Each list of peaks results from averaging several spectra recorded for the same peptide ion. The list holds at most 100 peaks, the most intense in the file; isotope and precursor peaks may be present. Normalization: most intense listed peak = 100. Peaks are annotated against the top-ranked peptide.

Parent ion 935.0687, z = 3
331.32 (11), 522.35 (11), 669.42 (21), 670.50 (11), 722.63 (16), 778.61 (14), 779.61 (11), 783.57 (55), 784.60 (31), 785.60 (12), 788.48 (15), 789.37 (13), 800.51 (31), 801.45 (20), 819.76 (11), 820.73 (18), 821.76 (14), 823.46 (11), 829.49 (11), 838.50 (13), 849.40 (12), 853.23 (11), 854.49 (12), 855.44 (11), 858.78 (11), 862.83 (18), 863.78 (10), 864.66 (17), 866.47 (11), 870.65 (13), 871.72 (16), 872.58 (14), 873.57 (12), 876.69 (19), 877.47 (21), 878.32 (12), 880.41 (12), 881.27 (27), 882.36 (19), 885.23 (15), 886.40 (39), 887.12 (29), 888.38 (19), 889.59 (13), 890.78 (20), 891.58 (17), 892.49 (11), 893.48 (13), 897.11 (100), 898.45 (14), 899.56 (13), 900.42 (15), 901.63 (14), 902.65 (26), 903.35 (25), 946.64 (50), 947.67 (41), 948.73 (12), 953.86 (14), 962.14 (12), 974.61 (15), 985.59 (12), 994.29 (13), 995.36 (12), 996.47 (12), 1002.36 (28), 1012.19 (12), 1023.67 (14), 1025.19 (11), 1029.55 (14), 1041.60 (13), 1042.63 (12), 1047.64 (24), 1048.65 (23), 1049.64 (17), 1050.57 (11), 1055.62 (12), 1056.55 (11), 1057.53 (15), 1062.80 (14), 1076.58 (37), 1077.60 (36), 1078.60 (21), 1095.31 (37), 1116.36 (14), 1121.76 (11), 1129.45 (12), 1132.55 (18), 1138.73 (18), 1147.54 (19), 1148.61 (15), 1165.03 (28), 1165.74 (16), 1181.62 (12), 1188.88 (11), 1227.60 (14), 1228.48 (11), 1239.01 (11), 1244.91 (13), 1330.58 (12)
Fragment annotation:
331.32  y3
783.57  y8
946.64  y9
1047.64  y10
1041.60  y20^2
885.23  b6
1227.60  b9
1129.45  b9-H3PO4
962.14  b17-H3PO4^2
784.60  y8 iso1
1228.48  b9 iso1
Peptide call: [+42.0106]-S[+79.9663]DHEMYDNIDAGASQTYPVQAGAIK
Chance of being right: 0.45
Close rivals: [+42.0106]-SDHEMYDNIDAGAS[+79.9663]QTYPVQAGAIK, 0.40

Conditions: Biological source: Plasmodium falciparum. The peptide ions were fragmented by CID. Fragment tolerance: 0.5 m/z.